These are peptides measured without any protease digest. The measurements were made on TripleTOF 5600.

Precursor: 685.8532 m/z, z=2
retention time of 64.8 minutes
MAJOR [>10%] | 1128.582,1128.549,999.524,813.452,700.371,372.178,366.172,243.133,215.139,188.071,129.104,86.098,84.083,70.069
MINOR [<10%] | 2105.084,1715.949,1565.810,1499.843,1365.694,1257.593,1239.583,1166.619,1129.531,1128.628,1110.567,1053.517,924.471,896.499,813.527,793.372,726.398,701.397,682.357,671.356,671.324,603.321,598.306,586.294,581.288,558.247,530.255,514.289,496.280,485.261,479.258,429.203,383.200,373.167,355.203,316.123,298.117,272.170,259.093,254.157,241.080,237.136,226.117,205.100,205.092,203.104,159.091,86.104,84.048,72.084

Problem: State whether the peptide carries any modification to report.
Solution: Modifications to report: none.

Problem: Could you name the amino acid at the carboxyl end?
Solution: Tryptophan (W)

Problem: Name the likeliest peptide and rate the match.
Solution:
1) LEEWLPRELW (very high, 99%)

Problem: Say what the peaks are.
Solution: L/I immonium at 86.098 | W immonium at 159.091 | y1 at 205.100 | a2 at 215.139 | internal EE-H2O at 241.080 | b2 at 243.133 | internal PR at 254.157 | internal EE at 259.093 | b3 at 372.178 | internal PRE at 383.200 | y3-H2O at 429.203 | a4 at 530.255 | b4 at 558.247 | y4-NH3 at 586.294 | y4 at 603.321 | b5 at 671.324 | y5-H2O at 682.357 | y5 at 700.371 | y6 at 813.452 | a7 at 896.499 | b7 at 924.471 | y7 at 999.524 | b8 at 1053.517 | y8-H2O at 1110.567 | y8 at 1128.582 | b9 at 1166.619 | y9-H2O at 1239.583 | y9 at 1257.593

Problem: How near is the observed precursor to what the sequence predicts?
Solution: Theoretical m/z = 685.8588, thus error = -8.2 ppm.